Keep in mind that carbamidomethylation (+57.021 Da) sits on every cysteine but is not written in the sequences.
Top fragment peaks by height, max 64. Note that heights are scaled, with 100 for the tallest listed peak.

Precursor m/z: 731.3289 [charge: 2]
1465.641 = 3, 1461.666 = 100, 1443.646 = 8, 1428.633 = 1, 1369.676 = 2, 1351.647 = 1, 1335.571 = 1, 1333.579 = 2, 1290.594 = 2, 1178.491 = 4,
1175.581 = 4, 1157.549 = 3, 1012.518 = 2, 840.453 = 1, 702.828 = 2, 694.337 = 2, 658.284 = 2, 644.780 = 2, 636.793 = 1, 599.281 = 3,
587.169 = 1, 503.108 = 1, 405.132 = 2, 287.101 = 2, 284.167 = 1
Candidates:
* GNDYGDKLAEDHK, near certain
Modified residues: none; Chemical formula: C61H92N18O24; Bonds covered: 8 of 12; Organism: Flavobacterium johnsoniae; Neutral mass: 1460.643 Da
Marked peaks: {"284.167": "y2", "287.101": "b3", "599.281": "y5", "636.793": "y11-H2O 2+", "658.284": "b12 2+", "702.828": "y12 2+", "840.453": "y7", "1012.518": "y9", "1157.549": "y10-H2O", "1175.581": "y10", "1178.491": "b11", "1290.594": "y11", "1461.666": "p"}

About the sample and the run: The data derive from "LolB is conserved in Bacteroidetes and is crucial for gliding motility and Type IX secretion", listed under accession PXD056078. The sample under study is from Flavobacterium johnsoniae. Proteins were digested with trypsin. The instrument was timsTOF Pro.